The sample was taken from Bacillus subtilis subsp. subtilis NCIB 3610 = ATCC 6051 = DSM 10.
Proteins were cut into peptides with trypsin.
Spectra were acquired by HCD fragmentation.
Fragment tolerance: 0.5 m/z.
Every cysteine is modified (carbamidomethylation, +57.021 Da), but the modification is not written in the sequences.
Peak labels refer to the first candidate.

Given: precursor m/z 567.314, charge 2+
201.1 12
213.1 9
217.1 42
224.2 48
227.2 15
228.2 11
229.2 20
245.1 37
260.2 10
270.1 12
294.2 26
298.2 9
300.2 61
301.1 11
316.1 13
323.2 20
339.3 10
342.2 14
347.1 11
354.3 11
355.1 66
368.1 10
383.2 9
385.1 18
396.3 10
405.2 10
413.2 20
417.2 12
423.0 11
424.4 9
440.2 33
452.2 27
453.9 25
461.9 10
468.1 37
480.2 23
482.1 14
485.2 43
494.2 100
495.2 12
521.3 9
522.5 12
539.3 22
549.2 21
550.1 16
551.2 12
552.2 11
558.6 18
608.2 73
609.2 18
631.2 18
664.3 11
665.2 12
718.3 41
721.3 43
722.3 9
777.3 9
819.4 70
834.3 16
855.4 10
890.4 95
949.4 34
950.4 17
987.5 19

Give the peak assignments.
ion	m/z
y2	294.2
b3	300.2
a4	385.1
y3-H2O	405.2
b4	413.2
y4	480.2
y6	608.2
y6 iso1	609.2
y7	721.3
y7 iso1	722.3
y8	834.3
y9	949.4
y9 iso1	950.4
b10	987.5

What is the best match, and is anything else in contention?
* ALDLLGAGEFK (prob. 0.99)

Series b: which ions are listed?
b3, b4 and b10.

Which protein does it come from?
Biofilm-surface layer protein A (bslA, P71014), residues 120 to 130.